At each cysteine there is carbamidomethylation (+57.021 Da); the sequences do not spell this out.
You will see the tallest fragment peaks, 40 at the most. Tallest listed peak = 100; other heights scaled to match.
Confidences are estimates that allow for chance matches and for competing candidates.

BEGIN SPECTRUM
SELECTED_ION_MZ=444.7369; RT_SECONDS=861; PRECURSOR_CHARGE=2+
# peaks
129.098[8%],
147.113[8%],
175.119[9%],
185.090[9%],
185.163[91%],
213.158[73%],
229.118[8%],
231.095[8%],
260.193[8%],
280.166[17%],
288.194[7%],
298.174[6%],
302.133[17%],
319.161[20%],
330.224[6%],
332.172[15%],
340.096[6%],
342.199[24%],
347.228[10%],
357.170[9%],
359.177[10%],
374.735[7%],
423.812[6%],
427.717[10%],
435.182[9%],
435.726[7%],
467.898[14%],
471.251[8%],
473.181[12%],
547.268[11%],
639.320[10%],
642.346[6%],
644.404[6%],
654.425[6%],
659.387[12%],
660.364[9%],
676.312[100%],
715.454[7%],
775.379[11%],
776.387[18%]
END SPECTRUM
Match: LVEPM(+15.99)AGR - likely
Precursor neutral mass: 887.459 Da
Ions assigned: 175.119 y_1, 185.163 a_2, 213.158 b_2, 229.118 VE internal, 342.199 b_3, 435.726 precursor-H2O 2+, 547.268 y_5, 639.320 b_6-H2O, 676.312 y_6, 775.379 y_7

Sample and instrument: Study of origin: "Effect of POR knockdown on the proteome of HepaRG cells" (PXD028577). Sample source (organism): Homo sapiens. Conditions of this sample: strain: HepaRG; material: differentiated HepaRG cells. The peptides come from proteins digested with trypsin. The experiment used 6550 iFunnel Q-TOF LC/MS as its mass spectrometer.